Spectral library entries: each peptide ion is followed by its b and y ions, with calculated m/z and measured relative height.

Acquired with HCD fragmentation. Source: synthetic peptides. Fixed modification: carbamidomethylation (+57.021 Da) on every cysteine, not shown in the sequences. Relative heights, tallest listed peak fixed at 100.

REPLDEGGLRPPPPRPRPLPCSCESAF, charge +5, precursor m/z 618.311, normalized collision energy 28
* 166.086; 100 "y1"
* 783.397; 41 "y21^3"
* 611.315; 35 "b5"
* 864.753; 31 "y23^3"
* 826.411; 27 "y22^3"
* 383.204; 27 "b3"
* 286.151; 18 "b2"
* 496.288; 16 "b4"
* 237.123; 15 "y2"
* 562.296; 10 "b10^2"
* 764.389; 8 "y20^3"
* 740.357; 8 "b6"
* 756.402; 5 "b14^2"
* 707.875; 5 "b13^2"
* 745.382; 3 "y19^3"
* 556.637; 3 "b15^3"
* 854.400; 3 "b8"
* 306.161; 3 "b5^2"

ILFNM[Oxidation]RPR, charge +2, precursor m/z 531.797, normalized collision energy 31
* 227.175; 100 "b2"
* 272.172; 82 "y2"
* 175.119; 49 "y1"
* 475.255; 49 "y7^2"
* 418.713; 42 "y6^2"
* 836.420; 34 "y6"
* 689.351; 21 "y5"
* 791.423; 15 "b6"
* 374.244; 9 "b3"
* 428.273; 6 "y3"
* 345.179; 6 "y5^2"

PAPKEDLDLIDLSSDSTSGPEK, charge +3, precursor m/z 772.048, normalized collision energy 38
* 430.230; 100 "y4"
* 373.208; 76 "y3"
* 994.432; 75 "y10"
* 517.262; 75 "y5"
* 866.425; 63 "b8"
* 169.097; 59 "b2"
* 979.509; 50 "b9"
* 705.341; 49 "y7"
* 433.716; 47 "b8^2"
* 907.400; 44 "y9"
* 1222.543; 33 "y12"
* 820.368; 29 "y8"
* 618.309; 27 "y6"
* 490.258; 22 "b9^2"
* 147.113; 19 "y1"
* 751.398; 19 "b7"
* 1107.516; 18 "y11"
* 638.314; 17 "b6"
* 604.314; 11 "b11^2"
* 1207.620; 10 "b11"
* 523.287; 10 "b5"
* 276.155; 8 "y2"
* 1092.594; 7 "b10"
* 376.203; 6 "b7^2"
* 394.245; 4 "b4"
* 1335.627; 4 "y13"
* 319.661; 3 "b6^2"
* 266.150; 2 "b3"
* 187.108; 1 "y3^2"